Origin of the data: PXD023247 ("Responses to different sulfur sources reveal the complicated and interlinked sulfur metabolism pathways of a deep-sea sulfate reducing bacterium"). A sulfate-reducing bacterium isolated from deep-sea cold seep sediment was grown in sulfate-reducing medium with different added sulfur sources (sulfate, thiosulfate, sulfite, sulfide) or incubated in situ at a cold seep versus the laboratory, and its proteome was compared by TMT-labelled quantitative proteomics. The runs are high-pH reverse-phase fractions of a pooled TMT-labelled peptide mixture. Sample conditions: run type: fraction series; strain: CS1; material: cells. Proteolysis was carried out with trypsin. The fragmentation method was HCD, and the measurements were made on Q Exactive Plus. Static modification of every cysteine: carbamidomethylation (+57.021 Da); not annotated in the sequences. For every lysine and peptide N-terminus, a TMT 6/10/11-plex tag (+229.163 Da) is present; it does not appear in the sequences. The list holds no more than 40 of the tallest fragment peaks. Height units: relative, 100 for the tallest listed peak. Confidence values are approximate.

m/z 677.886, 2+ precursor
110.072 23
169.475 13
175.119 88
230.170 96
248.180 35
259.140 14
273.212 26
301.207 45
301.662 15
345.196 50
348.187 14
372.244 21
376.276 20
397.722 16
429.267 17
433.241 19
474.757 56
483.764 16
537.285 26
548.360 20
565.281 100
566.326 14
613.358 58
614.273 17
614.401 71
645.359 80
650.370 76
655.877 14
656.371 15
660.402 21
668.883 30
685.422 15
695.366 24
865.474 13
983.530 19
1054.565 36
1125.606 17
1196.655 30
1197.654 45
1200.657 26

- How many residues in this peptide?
  11 residues.

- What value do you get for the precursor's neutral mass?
  1353.757 Da, where the mass equals 2 times (m/z − 1.00728).

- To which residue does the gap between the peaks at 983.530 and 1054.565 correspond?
  A residue mass of 71.037, that of alanine (A), matches the observed gap of 71.035.

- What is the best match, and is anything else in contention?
  AAGHEVATLTR [0.99]

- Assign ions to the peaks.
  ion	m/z
H immonium	110.072
y1	175.119
cleaved tag	230.170
y2-NH3	259.140
a1	273.212
b1	301.207
b5^2+	348.187
b2	372.244
b6^2+	397.722
b3	429.267
b7^2+	433.241
b8-H2O^2+	474.757
b8^2+	483.764
b4	566.326
y6	660.402
precursor-H2O^2+	668.883
b5	695.366
b7	865.474
y9	983.530
y10	1054.565